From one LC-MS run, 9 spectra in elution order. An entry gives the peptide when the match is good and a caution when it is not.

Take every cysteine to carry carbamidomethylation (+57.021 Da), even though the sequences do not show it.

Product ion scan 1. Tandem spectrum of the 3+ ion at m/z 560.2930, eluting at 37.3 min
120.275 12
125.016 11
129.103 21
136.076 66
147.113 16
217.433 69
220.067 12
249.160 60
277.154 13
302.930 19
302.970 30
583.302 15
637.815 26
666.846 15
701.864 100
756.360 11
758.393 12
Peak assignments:
701.864 y14^2
136.076 imm Y
249.160 a2
637.815 y13^2
129.103 y1-18
147.113 y1
277.154 b2
Top candidate: YLKEAPLASSANGTEK
Chance of being right: 0.85
Could also be: YIASTQRPDGTWRK (0.05)
The fragments do not clearly separate these candidates.
Precursor error: -0.1 ppm | Intensity explained: 59% | Precursor neutral mass: 1677.857 Da

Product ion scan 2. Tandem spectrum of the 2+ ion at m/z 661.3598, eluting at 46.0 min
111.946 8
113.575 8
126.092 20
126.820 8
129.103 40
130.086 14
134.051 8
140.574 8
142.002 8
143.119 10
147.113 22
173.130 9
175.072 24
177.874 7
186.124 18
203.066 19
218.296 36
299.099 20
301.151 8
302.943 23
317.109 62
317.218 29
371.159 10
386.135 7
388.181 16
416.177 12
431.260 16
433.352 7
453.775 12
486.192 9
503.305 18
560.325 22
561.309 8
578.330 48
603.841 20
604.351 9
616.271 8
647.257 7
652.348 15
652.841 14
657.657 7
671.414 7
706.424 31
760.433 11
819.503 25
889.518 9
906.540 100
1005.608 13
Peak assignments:
906.540 y7
317.109 b3
578.330 y4
129.103 y1-18
706.424 y5
317.218 y2
819.503 y6
175.072 a2
147.113 y1
560.325 y9^2
603.841 y10^2
299.099 b3-18
126.092 imm K(ac)-17
203.066 b2
503.305 y8^2
388.181 a4
431.260 y3
652.348 parent-18^2
652.841 parent-17^2
130.086 y1-17
1005.608 y8
453.775 y7^2
416.177 b4
143.119 imm K(ac)
889.518 y7-17
561.309 y4-17
301.151 int SNV
Top candidate: DSNVSLKFNK(ac)K
Chance of being right: 0.99
Precursor error: +1.0 ppm | Intensity explained: 74% | Precursor neutral mass: 1320.705 Da

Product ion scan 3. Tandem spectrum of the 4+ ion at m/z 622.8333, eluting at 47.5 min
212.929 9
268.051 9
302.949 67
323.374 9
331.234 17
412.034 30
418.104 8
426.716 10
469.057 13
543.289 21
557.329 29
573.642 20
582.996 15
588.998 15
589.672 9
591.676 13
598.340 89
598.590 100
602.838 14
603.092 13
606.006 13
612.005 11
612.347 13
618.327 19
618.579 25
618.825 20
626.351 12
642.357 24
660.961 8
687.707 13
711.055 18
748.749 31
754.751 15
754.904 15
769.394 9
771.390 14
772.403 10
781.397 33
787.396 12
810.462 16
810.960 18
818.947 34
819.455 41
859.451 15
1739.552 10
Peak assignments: no assignments
Top candidate: not identified
Precursor neutral mass: 2487.304 Da

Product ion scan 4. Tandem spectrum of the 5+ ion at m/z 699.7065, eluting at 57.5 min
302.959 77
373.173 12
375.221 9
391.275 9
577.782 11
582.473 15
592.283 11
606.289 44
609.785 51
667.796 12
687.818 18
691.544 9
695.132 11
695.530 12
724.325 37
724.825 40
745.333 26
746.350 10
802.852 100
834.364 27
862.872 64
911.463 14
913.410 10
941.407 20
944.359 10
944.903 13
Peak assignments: no assignments
Top candidate: no reliable match
Precursor neutral mass: 3493.496 Da

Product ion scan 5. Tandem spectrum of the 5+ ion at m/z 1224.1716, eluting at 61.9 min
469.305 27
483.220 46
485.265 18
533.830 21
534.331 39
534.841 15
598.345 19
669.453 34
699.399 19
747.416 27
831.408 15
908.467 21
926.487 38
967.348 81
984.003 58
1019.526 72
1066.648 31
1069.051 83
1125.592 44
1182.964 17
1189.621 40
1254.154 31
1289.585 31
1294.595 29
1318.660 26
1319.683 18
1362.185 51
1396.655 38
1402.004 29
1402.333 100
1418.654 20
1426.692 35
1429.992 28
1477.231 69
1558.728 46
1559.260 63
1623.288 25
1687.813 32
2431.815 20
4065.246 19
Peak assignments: no assignments
Top candidate: no confident match
Precursor neutral mass: 6115.822 Da

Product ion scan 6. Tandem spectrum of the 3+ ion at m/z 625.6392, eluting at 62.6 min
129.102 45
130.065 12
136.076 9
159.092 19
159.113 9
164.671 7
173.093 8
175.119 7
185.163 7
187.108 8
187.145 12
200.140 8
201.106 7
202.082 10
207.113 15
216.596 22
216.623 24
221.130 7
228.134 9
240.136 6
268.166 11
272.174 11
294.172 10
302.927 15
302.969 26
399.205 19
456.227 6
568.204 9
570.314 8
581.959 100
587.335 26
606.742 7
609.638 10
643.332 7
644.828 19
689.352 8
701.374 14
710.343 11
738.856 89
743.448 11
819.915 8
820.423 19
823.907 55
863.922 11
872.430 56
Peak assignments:
581.959 y13^3
738.856 y11^2
872.430 y13^2
823.907 y12^2
159.092 imm W
644.828 y9^2
399.205 b3
272.174 y2
863.922 y13-17^2
710.343 y10^2
175.119 y1
201.106 a2
456.227 b4
Top candidate: MPK(ac)GMWICQICRPR
Chance of being right: 0.98
Precursor error: +1.2 ppm | Intensity explained: 50% | Precursor neutral mass: 1873.896 Da

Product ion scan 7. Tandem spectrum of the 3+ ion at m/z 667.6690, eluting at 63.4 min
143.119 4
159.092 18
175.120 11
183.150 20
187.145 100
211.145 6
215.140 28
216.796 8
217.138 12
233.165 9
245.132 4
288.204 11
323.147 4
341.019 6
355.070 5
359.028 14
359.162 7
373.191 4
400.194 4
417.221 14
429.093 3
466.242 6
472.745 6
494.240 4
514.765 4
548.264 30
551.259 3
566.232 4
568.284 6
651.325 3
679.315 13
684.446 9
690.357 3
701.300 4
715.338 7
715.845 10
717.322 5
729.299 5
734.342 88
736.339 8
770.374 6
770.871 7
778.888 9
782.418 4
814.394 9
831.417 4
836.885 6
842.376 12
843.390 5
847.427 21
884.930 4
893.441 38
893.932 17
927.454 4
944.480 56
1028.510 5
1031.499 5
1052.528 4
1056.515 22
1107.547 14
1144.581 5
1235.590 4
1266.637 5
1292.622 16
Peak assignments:
187.145 a2
734.342 y5
944.480 y7
893.441 b8
548.264 y4
215.140 b2
1056.515 b9
847.427 y6
183.150 int PI-28
159.092 imm W
1292.622 y10
417.221 y3
1107.547 y8
175.120 y1
715.845 y11^2 M+1
715.338 y11^2
770.871 y12-17^2
359.162 y5-17^2
211.145 int PI
472.745 y7^2
836.885 y13^2
568.284 b10-18^2
717.322 y5-17
1266.637 b11
400.194 y3-17
927.454 y7-17
494.240 int LDQH
323.147 int QHG
1235.590 y9
690.357 b6-18
Top candidate: TLLDQHGQYPIWMNQR picked at isotope +1
Chance of being right: 0.90
Intensity explained: 71% | Precursor neutral mass: 1999.985 Da (M+1 peak)

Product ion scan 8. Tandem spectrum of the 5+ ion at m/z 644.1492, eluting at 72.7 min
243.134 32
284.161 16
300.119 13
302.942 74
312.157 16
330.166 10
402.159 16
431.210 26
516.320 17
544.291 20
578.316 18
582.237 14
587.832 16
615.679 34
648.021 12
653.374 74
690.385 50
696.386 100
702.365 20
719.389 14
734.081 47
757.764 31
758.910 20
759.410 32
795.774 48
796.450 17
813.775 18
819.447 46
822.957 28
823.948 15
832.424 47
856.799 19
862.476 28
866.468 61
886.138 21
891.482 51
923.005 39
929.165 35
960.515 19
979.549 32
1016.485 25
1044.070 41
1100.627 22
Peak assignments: no assignments
Top candidate: no confident match
Precursor neutral mass: 3215.710 Da

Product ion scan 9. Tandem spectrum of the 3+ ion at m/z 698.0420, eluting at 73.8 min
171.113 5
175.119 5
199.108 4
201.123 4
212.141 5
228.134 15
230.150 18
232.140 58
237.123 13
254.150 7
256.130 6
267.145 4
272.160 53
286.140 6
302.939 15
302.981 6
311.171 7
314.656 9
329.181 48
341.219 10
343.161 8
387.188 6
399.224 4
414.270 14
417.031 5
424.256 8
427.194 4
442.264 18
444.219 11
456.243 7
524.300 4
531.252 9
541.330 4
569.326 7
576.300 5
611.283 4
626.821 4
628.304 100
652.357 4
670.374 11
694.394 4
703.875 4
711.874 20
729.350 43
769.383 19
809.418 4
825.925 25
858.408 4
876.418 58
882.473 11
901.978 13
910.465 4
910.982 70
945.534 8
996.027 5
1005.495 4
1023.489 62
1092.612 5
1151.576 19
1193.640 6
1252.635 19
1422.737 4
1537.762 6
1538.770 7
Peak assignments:
628.304 y6
910.982 y17^2
1023.489 y9
232.140 y2
876.418 y8
272.160 b2
329.181 b3
729.350 y7
825.925 y15^2
711.874 y13^2
769.383 y14^2
1252.635 y11
1151.576 y10
230.150 int TK
442.264 b4
228.134 int K(ac)G
414.270 a4
901.978 y17-18^2
882.473 y16^2
670.374 b6
444.219 y4
341.219 int K(ac)GL
314.656 y6^2
531.252 y5
424.256 b4-18
311.171 b3-18
254.150 b2-18
1538.770 y14 M+1
286.140 int IDG
387.188 int DGLT
1537.762 y14
212.141 int TK-18
175.119 y1
996.027 y18^2
576.300 y10^2
171.113 int GL
199.108 int TP
399.224 int GLID
611.283 y6-17
652.357 b6-18
858.408 y8-18
1422.737 y13
427.194 y4-17
626.821 y11^2
Top candidate: TK(ac)GLIDGLTKFFTPSPDGR
Chance of being right: 0.98
Precursor error: +2.0 ppm | Intensity explained: 87% | Precursor neutral mass: 2091.104 Da

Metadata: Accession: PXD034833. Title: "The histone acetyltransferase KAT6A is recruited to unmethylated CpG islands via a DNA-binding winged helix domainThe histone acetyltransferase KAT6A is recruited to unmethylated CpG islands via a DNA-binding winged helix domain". Sample: Homo sapiens. Conditions of this sample: strain: HEK293; material: cells; extract: FLAG immunoprecipitation. The digesting enzyme was trypsin. Spectra were acquired by HCD fragmentation; the instrument was Q Exactive HF.